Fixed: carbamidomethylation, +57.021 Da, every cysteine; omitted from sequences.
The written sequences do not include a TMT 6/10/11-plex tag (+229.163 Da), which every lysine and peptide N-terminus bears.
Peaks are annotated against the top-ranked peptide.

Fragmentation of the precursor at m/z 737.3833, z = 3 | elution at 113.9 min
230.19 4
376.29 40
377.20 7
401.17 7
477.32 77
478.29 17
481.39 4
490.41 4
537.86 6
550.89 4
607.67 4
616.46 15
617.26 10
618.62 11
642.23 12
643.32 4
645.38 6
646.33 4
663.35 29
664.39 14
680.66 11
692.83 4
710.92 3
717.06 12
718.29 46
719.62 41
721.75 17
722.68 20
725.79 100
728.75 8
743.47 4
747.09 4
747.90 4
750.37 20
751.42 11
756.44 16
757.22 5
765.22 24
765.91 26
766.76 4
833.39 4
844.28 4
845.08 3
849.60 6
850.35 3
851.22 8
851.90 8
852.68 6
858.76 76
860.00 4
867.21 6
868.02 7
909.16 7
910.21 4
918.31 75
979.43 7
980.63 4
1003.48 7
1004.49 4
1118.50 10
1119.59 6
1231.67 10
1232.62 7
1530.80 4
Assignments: y(1) +K (376.29), y(2) +T (477.32), y(3) +W (663.35), y(4) +S (750.37), y(6) +QT (979.43), y(6)^2 (490.41), y(11)^2 (747.09), b(5) (718.29), b(8) +PGM (1003.48), b(9) +D (1118.50), b(10) +L (1231.67), b(10)^2 (616.46), b(11)^2 +Q (680.66), b(15)^2 (918.31), y(3)-H2O (645.38), y(5)-H2O (833.39), b(9)-H2O^2 (550.89), b(12)-H2O^2 (721.75), b(13)-H2O^2 (765.22), b(14)-H2O^2 (858.76), y(1) isotope (377.20), y(2) isotope (478.29), y(3) isotope (664.39), y(4) isotope (751.42), y(6) isotope (980.63), b(8) isotope (1004.49), b(9) isotope (1119.59), b(10) isotope (1232.62)
Leading candidate: AANMTPGMDLQTSWTK [0.99]
Elemental formula: C90[13C]8H158N22[15N]2O29S2 | Calculated monoisotopic mass: 2209.1277 Da | Bonds covered: 9 of 15 | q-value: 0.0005 | Protein's organism: Paratrimastix pyriformis | Precursor neutral mass: 2209.128 Da | Residues the ladder does not order: A1-T5, P6-M8

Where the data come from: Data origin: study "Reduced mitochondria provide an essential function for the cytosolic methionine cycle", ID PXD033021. Origin (species): Paratrimastix pyriformis. The protease here was trypsin. Instrument: Orbitrap Fusion; fragmentation: CID. Fragment m/z values are accurate only to about 0.5.